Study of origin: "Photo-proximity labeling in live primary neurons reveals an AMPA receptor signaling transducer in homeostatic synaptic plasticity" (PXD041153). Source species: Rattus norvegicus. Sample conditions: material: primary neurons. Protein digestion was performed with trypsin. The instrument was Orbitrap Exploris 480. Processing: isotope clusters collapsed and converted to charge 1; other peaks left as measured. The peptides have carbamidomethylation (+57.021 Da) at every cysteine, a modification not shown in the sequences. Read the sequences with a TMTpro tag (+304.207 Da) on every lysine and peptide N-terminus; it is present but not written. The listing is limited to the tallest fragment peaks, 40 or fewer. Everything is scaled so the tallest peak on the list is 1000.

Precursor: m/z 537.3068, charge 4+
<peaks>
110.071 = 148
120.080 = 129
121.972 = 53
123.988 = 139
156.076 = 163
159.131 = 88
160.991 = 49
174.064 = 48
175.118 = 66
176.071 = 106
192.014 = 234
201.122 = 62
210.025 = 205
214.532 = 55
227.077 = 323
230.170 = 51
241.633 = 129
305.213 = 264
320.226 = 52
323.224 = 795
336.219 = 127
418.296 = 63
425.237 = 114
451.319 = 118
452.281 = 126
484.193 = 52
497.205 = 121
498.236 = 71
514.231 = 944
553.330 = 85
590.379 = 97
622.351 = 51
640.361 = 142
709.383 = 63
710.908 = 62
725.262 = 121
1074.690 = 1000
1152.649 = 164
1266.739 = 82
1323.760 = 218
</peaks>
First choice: FTSSPGLSTEDLKR, probability 90%
Formula: C82[13C]14H158N20[15N]4O30 | Calculated mass: 2145.1927 Da | Bond coverage: 5 of 13 | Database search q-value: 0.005 | Protein match: Peripheral plasma membrane protein CASK (Cask, Q62915) | Protein's organism: Rattus norvegicus | Order taken from the database: S4-L7, S8-K13
Assignments: y1 175.12; y7 1152.65; b1 452.28; b2 553.33; b3 640.36; b3-H2O 622.35; b4-H2O 709.38; F immonium 120.08; intact tag 305.21